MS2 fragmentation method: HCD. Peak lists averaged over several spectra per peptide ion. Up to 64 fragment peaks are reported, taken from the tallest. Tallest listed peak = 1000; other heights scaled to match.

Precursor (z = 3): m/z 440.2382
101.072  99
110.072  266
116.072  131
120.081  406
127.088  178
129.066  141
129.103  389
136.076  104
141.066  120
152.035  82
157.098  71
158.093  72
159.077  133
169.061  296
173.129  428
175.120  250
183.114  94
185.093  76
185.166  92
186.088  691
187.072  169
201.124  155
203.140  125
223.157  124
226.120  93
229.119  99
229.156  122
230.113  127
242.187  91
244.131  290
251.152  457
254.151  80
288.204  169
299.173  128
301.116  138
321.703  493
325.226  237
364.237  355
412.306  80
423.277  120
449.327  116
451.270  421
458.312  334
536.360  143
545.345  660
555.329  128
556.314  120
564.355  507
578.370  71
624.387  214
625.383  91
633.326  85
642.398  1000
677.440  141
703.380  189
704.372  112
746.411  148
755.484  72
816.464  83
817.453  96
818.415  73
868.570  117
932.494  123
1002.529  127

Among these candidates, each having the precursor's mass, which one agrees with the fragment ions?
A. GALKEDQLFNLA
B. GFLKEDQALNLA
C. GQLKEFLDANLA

The answer is C, GQLKEFLDANLA. Match counts for b and y ions: 3 for A, 3 for B and 7 for C.

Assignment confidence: confident
Fragment annotation: 203.140: y2, 186.088: b2, 299.173: b3, 556.314: b5, 703.380: b6, 816.464: b7, 1002.529: b9, 169.061: b2-NH3, 158.093: a2, 101.072: immonium Q, 120.081: immonium F, 704.372: b6 13C